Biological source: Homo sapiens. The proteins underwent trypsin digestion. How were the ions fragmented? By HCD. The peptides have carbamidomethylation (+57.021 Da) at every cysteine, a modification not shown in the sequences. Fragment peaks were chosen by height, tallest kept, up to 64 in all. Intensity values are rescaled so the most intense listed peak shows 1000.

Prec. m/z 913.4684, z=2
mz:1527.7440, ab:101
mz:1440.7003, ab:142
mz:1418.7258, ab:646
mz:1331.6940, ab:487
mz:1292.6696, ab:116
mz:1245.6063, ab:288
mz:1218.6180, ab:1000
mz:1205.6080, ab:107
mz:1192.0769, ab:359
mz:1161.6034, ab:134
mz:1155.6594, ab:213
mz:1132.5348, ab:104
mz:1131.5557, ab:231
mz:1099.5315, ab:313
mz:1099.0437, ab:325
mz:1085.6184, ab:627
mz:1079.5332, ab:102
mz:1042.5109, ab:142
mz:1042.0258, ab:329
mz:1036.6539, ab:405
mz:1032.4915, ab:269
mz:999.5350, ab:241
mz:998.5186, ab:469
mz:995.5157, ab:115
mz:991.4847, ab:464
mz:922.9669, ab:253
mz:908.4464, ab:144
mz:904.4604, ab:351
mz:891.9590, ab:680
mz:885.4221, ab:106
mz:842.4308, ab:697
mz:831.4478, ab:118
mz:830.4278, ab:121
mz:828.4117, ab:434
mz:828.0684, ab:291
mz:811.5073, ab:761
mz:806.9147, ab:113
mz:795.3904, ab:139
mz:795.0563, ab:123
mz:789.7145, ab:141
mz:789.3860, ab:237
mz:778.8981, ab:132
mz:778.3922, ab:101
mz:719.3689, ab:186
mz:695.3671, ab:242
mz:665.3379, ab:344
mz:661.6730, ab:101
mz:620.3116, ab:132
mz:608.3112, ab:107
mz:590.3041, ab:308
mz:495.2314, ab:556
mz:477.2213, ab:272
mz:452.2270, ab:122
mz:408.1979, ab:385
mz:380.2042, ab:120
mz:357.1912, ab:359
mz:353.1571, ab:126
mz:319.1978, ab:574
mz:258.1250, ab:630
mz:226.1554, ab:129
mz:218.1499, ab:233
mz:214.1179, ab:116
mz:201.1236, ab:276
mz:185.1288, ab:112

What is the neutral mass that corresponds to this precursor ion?
A neutral mass of 1824.922 Da follows from (m/z − 1.00728) × 2.

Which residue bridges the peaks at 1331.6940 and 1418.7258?
Gap 87.0318: serine (S), residue mass 87.0320.

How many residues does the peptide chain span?
17 residues in total.

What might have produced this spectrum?
1) (carb)-VAGHSLGYGFVNYVTAK [99%]

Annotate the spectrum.
201.1236 y2-NH3+ | 214.1179 b2+ | 218.1499 y2+ | 319.1978 y3+ | 353.1571 int AGHS | 380.2042 a4+ | 408.1979 b4+ | 477.2213 b5-H2O+ | 495.2314 b5+ | 590.3041 b6-H2O+ | 608.3112 b6+ | 665.3379 b7+ | 695.3671 y6+ | 778.3922 y14++ | 778.8981 y14++ M+1 | 806.9147 y15++ | 828.4117 b8+ | 842.4308 y16++ | 885.4221 b9+ | 904.4604 prec-H2O++ | 998.5186 y9+ | 1032.4915 b10+ | 1131.5557 b11+ | 1161.6034 y10+ | 1218.6180 y11+ | 1245.6063 b12+ | 1331.6940 y12+ | 1418.7258 y13+

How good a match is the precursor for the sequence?
theoretical_mz=913.4652; error=+3.5 ppm.

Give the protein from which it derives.
ELAV-like protein 1 (ELAVL1, Q15717), residues 56 to 72.

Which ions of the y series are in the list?
y2, y3, y6, y9, y10, y11, y12, y13, y14, y15 and y16.

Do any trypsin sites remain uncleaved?
Missed sites: 0.